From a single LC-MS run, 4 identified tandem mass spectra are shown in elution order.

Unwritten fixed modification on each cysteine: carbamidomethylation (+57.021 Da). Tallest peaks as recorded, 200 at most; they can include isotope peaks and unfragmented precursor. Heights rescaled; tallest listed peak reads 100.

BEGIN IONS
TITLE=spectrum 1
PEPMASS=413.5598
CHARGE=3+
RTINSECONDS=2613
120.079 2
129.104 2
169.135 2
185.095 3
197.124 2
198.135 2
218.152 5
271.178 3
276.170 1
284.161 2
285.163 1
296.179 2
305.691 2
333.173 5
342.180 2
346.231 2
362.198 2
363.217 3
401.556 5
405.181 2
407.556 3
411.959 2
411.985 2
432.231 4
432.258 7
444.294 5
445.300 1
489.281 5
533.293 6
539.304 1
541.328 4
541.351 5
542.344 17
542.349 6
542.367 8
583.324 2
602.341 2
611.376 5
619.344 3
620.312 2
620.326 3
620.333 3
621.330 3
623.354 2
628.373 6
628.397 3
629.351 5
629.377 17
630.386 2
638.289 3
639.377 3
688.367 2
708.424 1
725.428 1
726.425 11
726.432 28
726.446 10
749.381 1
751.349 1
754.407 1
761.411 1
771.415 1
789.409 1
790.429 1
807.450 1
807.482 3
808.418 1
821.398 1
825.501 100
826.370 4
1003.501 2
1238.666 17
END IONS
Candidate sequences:
* FKLTESTVDAK: 0.90
Marked peaks:
ion	m/z
imm(F)	120.08
y2	218.15
b2	276.17
y3	333.17
p-H2O+++	407.56
y5	533.29
b5	619.34
y6	620.33
b6-H2O	688.37
y7	749.38
b7-H2O	789.41
b9-H2O	1003.50
p	1238.67

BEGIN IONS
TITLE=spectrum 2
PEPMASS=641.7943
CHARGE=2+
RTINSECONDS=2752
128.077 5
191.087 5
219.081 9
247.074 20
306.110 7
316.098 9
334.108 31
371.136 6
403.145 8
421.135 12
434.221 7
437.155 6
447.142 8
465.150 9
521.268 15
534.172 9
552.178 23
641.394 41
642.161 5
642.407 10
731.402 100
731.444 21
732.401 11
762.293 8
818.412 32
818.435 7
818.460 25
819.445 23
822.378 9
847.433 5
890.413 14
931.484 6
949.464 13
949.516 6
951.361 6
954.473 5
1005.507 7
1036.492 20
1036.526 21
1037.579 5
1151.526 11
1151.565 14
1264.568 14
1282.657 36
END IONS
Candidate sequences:
* MDSMSPISGTTR: 0.99
Marked peaks:
ion	m/z
a2	219.08
b2	247.07
a3	306.11
b3-H2O	316.10
b3	334.11
int DSMS	421.14
a4	437.16
b4-H2O	447.14
b4	465.15
y5	521.27
b5-H2O	534.17
b5	552.18
y7	731.40
y7 13C	732.40
y8	818.44
y9-H2O	931.48
y9	949.46
y10	1036.53
y11	1151.53

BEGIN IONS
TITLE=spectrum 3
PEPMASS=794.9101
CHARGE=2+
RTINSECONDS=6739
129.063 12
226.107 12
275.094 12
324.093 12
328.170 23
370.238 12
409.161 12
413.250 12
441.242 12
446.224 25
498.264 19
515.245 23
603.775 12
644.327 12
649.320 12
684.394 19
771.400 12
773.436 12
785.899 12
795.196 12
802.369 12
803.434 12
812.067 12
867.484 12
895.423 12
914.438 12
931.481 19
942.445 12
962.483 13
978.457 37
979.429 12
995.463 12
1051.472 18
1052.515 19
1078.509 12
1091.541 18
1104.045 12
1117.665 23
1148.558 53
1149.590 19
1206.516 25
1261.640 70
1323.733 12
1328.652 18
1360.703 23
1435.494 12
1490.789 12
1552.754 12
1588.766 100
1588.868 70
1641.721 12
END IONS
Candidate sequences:
* MPVLGLGTWTSPSDK: 0.90
Marked peaks:
ion	m/z
b3	328.17
y4	446.22
y5-H2O	515.25
p-H2O++	785.90
y7-H2O	802.37
y9	978.46
y10	1091.54
y11	1148.56
y12	1261.64
y13	1360.70

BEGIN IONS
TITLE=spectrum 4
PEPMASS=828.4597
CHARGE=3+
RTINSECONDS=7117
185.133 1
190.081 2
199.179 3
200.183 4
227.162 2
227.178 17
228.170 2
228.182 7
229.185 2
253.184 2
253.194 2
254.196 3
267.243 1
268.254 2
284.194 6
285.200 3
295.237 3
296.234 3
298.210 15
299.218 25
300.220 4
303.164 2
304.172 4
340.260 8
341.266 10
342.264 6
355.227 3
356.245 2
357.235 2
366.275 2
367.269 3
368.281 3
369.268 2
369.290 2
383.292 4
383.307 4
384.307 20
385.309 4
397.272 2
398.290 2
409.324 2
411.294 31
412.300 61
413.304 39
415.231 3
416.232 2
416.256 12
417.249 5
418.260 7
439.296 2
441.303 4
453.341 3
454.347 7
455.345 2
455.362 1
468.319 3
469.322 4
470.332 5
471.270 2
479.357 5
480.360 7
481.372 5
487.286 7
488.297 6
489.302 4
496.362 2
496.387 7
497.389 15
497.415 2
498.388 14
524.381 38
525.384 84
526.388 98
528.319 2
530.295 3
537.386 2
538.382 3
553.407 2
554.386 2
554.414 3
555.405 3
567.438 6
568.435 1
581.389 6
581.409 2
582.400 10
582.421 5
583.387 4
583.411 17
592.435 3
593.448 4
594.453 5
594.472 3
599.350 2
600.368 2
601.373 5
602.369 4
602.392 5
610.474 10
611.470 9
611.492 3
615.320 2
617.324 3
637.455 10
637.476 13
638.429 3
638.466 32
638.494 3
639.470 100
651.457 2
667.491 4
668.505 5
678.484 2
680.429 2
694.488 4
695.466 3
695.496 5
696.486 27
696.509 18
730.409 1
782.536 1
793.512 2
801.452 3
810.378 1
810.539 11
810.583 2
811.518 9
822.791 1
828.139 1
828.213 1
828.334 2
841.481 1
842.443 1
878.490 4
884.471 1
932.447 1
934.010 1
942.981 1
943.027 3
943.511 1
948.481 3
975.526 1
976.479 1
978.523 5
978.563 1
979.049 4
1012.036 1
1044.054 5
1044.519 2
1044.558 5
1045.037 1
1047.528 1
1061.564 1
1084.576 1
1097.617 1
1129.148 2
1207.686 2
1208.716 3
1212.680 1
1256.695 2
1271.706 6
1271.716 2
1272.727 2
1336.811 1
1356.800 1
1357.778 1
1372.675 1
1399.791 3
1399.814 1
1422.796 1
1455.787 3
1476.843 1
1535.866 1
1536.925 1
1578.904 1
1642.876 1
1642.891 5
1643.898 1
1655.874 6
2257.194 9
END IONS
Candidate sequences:
* ILGLMAELNEKPLIM(ox)ALSNPTAK: 0.90
Marked peaks:
ion	m/z
a2	199.18
b2	227.18
b2 13C	228.18
b2 13C2	229.19
b3	284.19
b3 13C	285.20
y4	416.26
b5	528.32
y5	530.30
b6	599.35
y6	617.32
y7	730.41
y8	801.45
p-NH3+++	822.79
b8	841.48
y16++	878.49
b17++	934.01
y17++	943.03
y9	948.48
y18++	978.52
y19++	1044.05
y19++ 13C	1044.56
y10	1061.56
b10	1084.58
b11	1212.68
y12	1271.71
y13	1399.79
b13	1422.80
b14	1535.87
y15	1642.89
y15 13C	1643.90
y21	2257.19

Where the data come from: Taxon: Fasciola hepatica. Conditions of this sample: material: extracellular vesicles from excretory-secretory products; time: adult stage, 5 h culture; extract: gravity flow dialysis isolation. The peptides result from digestion with trypsin.